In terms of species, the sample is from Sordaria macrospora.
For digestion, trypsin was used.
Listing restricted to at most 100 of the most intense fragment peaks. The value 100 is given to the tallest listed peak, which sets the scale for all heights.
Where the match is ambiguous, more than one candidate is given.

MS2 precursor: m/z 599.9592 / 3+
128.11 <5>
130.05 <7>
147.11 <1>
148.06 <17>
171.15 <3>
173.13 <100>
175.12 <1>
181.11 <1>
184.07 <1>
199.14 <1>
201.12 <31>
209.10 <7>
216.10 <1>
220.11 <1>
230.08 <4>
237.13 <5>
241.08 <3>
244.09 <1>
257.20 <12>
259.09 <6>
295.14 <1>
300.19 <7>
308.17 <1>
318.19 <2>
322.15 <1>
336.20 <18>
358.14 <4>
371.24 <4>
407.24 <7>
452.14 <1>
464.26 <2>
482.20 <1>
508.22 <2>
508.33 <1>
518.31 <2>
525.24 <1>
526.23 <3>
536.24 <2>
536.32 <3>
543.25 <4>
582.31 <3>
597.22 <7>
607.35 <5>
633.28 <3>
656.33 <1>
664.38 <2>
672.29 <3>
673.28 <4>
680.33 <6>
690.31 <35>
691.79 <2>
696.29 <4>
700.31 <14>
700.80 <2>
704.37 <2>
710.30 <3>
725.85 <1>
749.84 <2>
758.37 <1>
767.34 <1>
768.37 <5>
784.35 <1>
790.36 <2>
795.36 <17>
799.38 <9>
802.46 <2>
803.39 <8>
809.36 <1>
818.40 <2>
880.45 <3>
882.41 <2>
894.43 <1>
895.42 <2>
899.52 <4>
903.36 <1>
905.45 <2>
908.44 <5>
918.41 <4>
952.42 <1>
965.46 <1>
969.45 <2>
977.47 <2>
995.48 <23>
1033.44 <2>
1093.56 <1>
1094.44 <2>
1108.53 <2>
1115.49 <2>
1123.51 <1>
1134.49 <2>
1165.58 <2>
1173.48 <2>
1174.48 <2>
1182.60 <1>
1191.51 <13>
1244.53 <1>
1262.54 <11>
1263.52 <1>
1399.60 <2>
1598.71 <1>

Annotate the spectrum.
148.06 -> y1 +E | 633.28 -> y6 | 690.31 -> y7 +G | 803.39 -> y8 +L | 918.41 -> y9 +D | 1033.44 -> y10 +D | 1134.49 -> y11 +T | 1191.51 -> y12 +G | 1262.54 -> y13 +A | 1399.60 -> y14 +H | 700.31 -> y14^2 | 749.84 -> y15^2 +V | 799.38 -> y16^2 +V | 201.12 -> b2 +TV | 300.19 -> b3 +V | 536.32 -> b5 +VH | 607.35 -> b6 +A | 664.38 -> b7 +G | 880.45 -> b9 +TD | 995.48 -> b10 +D | 1165.58 -> b12 +LG | 704.37 -> b15^2 +KGG | 130.05 -> y1-H2O | 259.09 -> y2-H2O | 672.29 -> y7-H2O | 673.28 -> y7-NH3 | 508.22 -> y10-H2O^2 | 1173.48 -> y12-H2O | 1174.48 -> y12-NH3 | 1244.53 -> y13-H2O | 691.79 -> y14-NH3^2 | 790.36 -> y16-H2O^2 | 518.31 -> b5-H2O | 977.47 -> b10-H2O | 173.13 -> a2 | 508.33 -> a5 | 171.15 -> int VV-CO | 181.11 -> int HA-CO | 199.14 -> int VV | 209.10 -> int HA | 216.10 -> int NE-CO | 237.13 -> int VH | 244.09 -> int NE | 308.17 -> int VHA | 336.20 -> int VVH | 358.14 -> int GGNE | 407.24 -> int VVHA

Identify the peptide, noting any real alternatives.
TVVVHAGTDDLGKGGNEE, almost certain, 99%

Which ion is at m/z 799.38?
The annotation at m/z 799.38 is y16^2, which stands for the last 16 residues (VVHAGTDDLGKGGNEE), charge 2+.

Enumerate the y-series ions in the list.
y1, y6, y7, y8, y9, y10, y11, y12, y13, y14, y15 and y16.

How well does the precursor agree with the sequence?
+0.9 ppm, based on a calculated m/z of 599.9586.